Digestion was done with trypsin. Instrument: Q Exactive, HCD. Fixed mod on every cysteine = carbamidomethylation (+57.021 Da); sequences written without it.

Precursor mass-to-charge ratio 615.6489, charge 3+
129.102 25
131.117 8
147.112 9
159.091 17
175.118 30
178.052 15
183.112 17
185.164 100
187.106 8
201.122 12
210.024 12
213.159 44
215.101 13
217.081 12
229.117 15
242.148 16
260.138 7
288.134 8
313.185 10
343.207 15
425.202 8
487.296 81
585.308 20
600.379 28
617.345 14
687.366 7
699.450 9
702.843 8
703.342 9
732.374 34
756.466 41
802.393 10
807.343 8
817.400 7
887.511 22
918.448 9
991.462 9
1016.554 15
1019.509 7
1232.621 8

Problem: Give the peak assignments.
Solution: 185.16 [a_2], 487.30 [y_4], 213.16 [b_2], 756.47 [y_7], 175.12 [y_1], 600.38 [y_5], 887.51 [y_8], 229.12 [LD internal], 1016.55 [y_9], 217.08 [SE internal], 201.12 [LD-28 internal], 313.19 [PSK internal], 703.34 [y_13(2+) iso1], 699.45 [y_6], 288.13 [MGV internal], 1232.62 [y_11], 702.84 [y_13(2+)]

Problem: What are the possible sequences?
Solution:
#1 VILDGDSEEMGVIPSKR (near certain, 99%)

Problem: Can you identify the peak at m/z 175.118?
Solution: The ion at m/z 175.118 is y_1, corresponding to the last residue (R), charge 1+.

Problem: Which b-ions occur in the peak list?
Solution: b2.

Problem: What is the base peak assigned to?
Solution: m/z 185.164 corresponds to a_2, i.e. the first 2 residues (VI), charge 1+, minus CO.

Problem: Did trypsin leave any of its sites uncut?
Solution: 1, C-terminal to K16.